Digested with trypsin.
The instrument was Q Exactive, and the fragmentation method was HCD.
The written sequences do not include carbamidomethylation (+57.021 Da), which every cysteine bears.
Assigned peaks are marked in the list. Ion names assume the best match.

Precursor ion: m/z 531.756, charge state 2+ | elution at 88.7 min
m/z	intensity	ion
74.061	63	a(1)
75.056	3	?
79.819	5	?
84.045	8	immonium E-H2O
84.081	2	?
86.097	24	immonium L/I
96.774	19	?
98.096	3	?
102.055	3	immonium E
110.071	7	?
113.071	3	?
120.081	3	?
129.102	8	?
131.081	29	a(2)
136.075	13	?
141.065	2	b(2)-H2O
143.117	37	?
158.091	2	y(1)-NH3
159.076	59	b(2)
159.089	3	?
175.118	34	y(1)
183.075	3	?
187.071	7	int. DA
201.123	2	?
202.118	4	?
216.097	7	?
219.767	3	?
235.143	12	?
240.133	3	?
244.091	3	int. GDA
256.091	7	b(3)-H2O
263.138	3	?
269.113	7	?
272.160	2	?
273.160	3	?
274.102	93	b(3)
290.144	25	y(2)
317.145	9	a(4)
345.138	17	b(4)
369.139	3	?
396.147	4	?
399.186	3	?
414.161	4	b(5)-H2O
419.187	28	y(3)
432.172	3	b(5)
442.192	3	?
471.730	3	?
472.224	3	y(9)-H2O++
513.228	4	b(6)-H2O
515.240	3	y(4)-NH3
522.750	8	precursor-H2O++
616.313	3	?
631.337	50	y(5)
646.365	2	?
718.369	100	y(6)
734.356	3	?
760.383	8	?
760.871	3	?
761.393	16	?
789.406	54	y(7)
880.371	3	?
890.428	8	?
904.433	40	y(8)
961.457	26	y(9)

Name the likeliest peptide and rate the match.
TGDASVLEDR
Assignment confidence: 99%